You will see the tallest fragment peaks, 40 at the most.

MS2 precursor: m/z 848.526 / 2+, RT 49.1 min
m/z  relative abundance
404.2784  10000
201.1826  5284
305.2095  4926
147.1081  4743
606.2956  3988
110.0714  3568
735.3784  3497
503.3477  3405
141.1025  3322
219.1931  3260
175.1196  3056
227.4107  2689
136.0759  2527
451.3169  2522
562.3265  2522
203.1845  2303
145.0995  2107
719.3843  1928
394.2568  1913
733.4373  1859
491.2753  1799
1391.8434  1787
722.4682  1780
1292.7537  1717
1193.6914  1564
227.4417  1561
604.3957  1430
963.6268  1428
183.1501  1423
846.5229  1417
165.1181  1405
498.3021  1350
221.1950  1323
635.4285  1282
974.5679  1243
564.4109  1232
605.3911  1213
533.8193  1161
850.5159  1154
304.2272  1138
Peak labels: 451.32 [y1 +K[+304.2054]] | 564.41 [y2 +L] | 635.43 [y3 +A] | 722.47 [y4 +S] | 850.52 [y5 +Q] | 963.63 [y6 +L] | 1193.69 [y8 +TE] | 1292.75 [y9 +V] | 404.28 [b1 +[+304.2054]-V] | 503.35 [b2 +V] | 604.40 [b3 +T] | 733.44 [b4 +E] | 846.52 [b5 +L] | 974.57 [b6 +Q] | 305.21 [tag ion]
Putative peptide: [+304.2054]-VVTELQSALK[+304.2054]
Estimated probability: 0.99
Other candidates: nothing close
Elemental formula: C62[13C]14H134N18[15N]2O22
Calculated monoisotopic mass: 1695.0392 Da
Share of listed intensity explained: 38%
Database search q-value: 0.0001
Protein match: Lipid-binding serum glycoprotein N-terminal domain-containing protein (A0A452FVB9)
Residues: 26-35
Stretches of unproven order: none

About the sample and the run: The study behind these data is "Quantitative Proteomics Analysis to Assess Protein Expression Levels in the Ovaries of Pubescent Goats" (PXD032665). Organism: Capra hircus. Conditions of this sample: strain: Anhui white goat; material: ovary; itraq mix: prepubertal and pubertal ovaries. The digesting enzyme was trypsin. Acquisition was done on Q Exactive HF.